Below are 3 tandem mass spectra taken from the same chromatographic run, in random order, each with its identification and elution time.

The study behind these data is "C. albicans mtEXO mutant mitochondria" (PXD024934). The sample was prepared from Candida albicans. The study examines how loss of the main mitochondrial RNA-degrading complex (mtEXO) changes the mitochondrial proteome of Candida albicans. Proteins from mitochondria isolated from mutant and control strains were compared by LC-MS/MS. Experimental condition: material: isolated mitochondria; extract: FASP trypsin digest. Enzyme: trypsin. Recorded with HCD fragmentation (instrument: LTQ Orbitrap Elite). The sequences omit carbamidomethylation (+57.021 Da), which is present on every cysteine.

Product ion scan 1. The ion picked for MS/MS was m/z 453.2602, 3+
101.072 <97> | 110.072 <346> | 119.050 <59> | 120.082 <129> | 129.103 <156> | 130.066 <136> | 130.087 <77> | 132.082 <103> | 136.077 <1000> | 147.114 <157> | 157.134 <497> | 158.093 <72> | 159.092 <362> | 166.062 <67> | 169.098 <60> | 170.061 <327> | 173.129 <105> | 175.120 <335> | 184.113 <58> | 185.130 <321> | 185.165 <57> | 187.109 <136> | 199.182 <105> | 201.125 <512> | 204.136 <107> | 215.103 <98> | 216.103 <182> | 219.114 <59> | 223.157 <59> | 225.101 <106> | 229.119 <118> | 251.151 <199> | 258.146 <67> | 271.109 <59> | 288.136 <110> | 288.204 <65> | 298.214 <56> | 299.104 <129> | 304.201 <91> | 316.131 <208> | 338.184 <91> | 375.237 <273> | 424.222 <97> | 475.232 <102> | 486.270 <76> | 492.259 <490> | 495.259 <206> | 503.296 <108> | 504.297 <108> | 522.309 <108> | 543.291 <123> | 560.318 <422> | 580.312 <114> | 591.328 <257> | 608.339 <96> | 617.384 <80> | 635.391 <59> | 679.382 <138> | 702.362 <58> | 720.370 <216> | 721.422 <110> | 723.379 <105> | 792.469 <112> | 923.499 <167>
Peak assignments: y1 175.12; y2 288.20; y3 375.24; y4 503.30; y5 560.32; y6 723.38; y8 923.50; b2 185.13; b3 298.21; b5 522.31; b6 635.39; y1-NH3 158.09; y4-NH3 486.27; y5-NH3 543.29; b5-H2O 504.30; b6-H2O 617.38; a2 157.13; parent++ 679.38; int(SL-CO) 173.13; int(SL) 201.13; int(LH-CO) 223.16; int(HS) 225.10; int(LH) 251.15; int(LHS) 338.18; Imm-Q 101.07; Imm-H 110.07; Imm-Y 136.08
Assignment: ALLHSLYGQSLR - high, 99%
tR = 69.7 min

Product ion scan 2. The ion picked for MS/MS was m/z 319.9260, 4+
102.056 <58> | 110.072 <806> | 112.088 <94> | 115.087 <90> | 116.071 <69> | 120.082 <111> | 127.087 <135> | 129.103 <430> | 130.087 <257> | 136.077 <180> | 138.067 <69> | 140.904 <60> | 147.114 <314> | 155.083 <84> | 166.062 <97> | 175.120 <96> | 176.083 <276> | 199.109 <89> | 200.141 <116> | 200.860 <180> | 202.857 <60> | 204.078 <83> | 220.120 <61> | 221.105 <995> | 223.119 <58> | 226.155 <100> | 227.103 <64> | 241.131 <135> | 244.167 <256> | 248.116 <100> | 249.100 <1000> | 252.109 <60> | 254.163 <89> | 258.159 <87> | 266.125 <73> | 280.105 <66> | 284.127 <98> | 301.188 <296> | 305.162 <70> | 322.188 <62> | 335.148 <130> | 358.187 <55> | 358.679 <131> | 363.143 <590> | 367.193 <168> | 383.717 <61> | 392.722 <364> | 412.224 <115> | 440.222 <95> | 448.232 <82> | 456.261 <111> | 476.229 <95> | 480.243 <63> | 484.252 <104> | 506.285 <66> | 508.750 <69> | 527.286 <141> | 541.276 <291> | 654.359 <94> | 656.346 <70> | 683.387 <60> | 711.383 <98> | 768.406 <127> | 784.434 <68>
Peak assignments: y1 147.11; y2 244.17; y3 301.19; y5 527.29; y6 683.39; y7 784.43; y7++ 392.72; y9++ 506.29; b2 266.13; y1-H2O 129.10; y1-NH3 130.09; y2-H2O 226.16; y4-H2O 412.22; y7-H2O++ 383.72; b2-H2O 248.12; b2-NH3 249.10; b3-NH3 363.14; b4-NH3 476.23; b6-NH3++ 367.19; b8-NH3++ 480.24; b9-NH3++ 508.75; int(GP-CO) 127.09; int(GP) 155.08; int(PE-CO) 199.11; int(PE) 227.10; int(HN) 252.11; int(RP) 254.16; int(TR) 258.16; int(PEG) 284.13; int(TRPE) 484.25; Imm-E 102.06; Imm-H 110.07; Imm-R-NH3 112.09
Assignment: QHNLTRPEGPK - high, 99%
tR = 21.1 min

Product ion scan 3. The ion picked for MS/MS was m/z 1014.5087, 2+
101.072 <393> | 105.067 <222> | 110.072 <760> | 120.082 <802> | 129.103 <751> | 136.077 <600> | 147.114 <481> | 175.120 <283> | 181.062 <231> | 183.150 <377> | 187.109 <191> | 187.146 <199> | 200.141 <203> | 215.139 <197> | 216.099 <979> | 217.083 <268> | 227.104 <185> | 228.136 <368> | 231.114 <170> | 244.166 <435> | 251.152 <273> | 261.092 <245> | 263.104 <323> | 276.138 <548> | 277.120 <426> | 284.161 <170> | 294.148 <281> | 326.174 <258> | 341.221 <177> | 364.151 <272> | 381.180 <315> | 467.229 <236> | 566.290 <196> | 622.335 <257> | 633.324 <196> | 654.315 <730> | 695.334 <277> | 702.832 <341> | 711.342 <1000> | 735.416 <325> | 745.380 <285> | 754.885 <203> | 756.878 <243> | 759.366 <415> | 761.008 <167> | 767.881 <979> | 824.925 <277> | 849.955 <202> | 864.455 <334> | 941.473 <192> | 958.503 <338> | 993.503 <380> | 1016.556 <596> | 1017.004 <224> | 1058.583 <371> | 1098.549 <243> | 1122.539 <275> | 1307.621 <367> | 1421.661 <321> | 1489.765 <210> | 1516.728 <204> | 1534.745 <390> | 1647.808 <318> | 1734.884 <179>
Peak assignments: y2 294.15; y3 381.18; b5 622.34; b6 735.42; b7 864.46; b8 993.50; b9 1122.54; b11 1307.62; b11++ 654.32; b12 1421.66; b12++ 711.34; b13 1534.75; b13++ 767.88; b14 1647.81; b15 1734.88; y2-NH3 277.12; y3-NH3 364.15; b12-NH3++ 702.83; b13-H2O 1516.73; b13-NH3++ 759.37; int(LN-CO) 200.14; int(SQ) 216.10; int(LN) 228.14; int(HL) 251.15; int(NLL) 341.22; Imm-Q 101.07; Imm-H 110.07; Imm-F 120.08
Assignment: KELNHLEEEGQNLLSQF - high, 99%
tR = 122.7 min